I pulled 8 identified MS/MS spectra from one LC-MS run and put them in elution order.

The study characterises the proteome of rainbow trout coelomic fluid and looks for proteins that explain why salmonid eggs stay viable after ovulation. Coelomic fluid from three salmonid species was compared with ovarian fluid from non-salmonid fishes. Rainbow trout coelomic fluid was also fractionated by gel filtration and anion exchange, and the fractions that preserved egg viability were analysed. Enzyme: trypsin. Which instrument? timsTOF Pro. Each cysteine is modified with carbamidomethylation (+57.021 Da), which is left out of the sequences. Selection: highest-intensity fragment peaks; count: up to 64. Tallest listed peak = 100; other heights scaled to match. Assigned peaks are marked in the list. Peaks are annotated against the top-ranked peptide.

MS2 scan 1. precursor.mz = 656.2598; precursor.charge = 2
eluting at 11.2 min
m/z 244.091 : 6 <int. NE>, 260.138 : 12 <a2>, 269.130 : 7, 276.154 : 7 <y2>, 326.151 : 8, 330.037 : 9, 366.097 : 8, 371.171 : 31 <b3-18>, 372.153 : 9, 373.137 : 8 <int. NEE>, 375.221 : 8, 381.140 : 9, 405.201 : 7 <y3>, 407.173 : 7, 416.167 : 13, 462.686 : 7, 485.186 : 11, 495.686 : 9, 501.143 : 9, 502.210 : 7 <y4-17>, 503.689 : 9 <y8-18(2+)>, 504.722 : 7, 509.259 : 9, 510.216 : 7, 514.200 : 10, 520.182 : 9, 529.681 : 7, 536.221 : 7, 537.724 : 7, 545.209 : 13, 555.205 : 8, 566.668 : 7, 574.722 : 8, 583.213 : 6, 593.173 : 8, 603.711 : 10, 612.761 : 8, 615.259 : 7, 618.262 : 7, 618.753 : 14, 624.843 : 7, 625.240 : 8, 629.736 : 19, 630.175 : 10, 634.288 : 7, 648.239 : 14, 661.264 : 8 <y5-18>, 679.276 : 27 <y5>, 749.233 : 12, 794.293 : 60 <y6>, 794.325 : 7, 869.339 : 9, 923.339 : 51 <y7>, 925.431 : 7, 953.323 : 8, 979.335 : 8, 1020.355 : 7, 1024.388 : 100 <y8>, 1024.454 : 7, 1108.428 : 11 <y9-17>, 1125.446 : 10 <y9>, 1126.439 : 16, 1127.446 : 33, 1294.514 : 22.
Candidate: WTTEDCNEEK
Conf.: very high

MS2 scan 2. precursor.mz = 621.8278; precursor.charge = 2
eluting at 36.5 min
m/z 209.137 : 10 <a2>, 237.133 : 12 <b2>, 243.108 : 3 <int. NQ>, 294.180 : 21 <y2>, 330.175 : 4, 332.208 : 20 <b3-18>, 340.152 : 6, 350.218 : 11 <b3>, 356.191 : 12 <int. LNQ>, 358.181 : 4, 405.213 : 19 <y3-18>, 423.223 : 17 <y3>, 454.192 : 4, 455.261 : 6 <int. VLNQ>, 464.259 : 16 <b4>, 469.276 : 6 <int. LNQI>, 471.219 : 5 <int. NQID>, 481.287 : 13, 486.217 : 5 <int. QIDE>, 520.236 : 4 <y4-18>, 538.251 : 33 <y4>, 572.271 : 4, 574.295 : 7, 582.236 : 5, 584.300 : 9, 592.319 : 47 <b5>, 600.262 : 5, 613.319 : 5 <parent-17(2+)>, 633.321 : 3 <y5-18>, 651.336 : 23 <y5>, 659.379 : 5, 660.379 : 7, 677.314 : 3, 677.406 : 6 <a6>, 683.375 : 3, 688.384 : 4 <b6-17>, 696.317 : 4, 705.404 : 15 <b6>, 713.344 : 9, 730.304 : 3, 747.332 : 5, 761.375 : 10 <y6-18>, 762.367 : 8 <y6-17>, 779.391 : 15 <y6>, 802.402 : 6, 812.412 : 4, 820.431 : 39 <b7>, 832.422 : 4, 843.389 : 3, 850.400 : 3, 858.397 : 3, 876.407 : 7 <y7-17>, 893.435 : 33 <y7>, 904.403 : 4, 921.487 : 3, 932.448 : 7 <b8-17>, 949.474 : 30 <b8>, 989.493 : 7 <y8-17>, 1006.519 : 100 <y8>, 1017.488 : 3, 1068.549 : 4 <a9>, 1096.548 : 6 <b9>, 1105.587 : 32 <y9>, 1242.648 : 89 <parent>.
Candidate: HVLNQIDEFK
Conf.: very high

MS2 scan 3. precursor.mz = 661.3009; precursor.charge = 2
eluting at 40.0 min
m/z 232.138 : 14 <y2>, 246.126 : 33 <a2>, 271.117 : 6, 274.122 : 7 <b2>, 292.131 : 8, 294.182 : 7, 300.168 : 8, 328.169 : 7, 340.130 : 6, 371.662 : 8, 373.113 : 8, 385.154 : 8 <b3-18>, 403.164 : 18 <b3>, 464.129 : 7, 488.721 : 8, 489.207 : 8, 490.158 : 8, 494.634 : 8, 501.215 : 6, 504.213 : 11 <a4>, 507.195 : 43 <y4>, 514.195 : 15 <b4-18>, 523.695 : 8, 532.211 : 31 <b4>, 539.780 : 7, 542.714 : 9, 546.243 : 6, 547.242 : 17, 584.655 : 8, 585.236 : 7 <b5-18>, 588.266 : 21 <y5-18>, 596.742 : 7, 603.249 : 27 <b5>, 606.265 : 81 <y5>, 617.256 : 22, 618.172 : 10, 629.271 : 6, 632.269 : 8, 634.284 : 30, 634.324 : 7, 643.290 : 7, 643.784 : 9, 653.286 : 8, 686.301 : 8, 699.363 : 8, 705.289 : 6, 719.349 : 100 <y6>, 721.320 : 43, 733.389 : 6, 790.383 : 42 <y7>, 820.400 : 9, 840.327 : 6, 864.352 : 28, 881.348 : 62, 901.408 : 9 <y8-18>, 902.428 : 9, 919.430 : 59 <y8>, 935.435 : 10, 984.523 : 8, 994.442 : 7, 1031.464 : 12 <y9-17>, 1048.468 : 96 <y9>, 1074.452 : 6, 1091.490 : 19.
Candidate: CIEEALVCDGR
Conf.: very high

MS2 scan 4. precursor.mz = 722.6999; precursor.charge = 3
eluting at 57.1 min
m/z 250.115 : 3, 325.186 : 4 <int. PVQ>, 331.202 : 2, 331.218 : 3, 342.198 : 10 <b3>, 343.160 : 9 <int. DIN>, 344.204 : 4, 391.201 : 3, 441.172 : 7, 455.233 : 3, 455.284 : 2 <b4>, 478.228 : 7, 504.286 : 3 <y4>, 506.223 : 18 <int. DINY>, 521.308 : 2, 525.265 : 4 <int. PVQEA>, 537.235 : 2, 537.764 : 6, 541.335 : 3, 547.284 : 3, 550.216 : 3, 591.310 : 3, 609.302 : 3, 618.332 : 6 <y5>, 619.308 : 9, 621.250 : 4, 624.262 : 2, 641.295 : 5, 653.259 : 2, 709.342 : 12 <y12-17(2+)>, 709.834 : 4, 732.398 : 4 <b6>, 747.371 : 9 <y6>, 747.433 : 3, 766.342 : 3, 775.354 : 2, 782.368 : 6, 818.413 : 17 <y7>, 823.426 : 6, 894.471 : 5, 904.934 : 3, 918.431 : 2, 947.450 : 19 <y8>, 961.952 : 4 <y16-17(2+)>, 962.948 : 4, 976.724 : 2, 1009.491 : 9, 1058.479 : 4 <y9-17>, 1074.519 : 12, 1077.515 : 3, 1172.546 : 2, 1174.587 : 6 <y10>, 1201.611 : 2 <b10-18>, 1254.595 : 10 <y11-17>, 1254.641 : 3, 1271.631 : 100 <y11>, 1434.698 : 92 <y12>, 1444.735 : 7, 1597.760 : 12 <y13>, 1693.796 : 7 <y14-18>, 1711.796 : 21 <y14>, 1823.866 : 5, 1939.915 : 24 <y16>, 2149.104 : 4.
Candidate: IIDINYYPVQEAENSNKR
Conf.: very high

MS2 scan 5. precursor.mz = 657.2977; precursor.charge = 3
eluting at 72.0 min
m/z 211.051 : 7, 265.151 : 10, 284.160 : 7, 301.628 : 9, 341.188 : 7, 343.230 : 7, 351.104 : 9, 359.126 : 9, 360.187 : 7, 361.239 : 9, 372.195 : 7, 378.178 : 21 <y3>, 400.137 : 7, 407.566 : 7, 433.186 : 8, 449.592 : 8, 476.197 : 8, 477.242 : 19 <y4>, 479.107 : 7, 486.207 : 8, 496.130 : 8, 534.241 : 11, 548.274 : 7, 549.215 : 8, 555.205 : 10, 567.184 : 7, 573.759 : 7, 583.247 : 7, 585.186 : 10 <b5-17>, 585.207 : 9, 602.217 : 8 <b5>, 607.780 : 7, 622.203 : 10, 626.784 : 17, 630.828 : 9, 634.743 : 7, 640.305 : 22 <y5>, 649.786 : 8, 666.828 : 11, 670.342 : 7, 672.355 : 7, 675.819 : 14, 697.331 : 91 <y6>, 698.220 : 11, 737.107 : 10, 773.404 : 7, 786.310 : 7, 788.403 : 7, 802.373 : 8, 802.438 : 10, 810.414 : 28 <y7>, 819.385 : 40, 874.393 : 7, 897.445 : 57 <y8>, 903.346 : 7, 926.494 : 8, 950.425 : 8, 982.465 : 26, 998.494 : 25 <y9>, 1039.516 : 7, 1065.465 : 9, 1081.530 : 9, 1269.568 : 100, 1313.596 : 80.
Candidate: GWNDEPCLTSLGYVCAK
Conf.: very high

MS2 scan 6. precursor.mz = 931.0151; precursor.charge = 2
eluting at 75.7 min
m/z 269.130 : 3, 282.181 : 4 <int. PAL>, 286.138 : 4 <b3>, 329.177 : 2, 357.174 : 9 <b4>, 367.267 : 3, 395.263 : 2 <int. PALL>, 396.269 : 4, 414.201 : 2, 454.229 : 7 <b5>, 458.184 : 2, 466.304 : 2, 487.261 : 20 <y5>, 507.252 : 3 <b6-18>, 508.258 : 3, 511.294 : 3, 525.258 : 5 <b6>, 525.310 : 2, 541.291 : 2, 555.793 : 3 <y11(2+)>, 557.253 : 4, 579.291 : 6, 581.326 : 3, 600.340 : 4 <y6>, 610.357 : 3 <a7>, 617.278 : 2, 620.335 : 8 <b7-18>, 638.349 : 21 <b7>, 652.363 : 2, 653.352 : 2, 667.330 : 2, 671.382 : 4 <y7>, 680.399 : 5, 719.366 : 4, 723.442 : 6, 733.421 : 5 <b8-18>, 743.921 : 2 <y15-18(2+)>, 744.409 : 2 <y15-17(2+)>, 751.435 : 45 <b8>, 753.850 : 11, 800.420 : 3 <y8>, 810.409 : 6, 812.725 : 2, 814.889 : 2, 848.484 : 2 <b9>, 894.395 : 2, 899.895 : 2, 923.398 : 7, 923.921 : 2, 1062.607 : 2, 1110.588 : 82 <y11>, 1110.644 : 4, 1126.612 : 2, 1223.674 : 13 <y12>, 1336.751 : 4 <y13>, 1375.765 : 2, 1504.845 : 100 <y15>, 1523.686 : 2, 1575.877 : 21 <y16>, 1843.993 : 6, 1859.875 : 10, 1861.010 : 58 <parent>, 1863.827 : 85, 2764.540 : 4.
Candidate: EGVAPALLPNVEALPAGSR
Conf.: very high

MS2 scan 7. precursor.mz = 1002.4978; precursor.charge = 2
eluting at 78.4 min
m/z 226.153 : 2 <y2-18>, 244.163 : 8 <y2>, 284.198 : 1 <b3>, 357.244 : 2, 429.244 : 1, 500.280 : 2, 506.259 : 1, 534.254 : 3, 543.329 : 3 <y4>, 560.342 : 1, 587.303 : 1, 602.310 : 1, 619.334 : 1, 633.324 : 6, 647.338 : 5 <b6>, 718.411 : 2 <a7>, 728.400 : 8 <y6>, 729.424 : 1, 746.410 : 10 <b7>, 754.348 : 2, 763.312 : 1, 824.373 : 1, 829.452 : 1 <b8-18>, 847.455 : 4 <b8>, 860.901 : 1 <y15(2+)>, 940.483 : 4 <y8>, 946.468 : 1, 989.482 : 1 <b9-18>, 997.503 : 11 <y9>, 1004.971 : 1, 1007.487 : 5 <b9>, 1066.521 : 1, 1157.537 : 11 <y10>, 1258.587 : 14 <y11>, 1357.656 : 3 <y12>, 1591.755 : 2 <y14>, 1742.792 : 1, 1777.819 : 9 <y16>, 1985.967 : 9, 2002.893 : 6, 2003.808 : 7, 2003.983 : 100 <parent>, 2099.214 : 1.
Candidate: LIGESFVTCGPDGQWIPK
Conf.: very high

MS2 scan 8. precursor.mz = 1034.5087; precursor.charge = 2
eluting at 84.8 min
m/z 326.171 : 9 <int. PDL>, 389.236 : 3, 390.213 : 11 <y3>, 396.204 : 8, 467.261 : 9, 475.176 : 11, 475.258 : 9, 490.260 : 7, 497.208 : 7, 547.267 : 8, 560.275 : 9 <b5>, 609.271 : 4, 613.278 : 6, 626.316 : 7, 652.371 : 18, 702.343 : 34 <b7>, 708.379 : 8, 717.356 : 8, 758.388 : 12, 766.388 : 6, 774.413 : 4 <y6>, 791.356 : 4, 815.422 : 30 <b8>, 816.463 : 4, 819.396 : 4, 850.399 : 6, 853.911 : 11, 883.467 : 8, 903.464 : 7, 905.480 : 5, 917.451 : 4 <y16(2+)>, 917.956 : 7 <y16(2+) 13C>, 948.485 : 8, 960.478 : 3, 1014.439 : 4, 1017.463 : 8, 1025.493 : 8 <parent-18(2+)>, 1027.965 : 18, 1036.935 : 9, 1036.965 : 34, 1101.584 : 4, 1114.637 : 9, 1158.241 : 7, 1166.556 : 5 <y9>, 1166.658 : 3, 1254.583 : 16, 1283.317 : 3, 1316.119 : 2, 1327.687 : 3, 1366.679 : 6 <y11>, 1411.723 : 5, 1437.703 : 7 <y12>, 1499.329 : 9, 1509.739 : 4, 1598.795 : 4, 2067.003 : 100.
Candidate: AYPDLAALSDNYWVVTNR
Conf.: high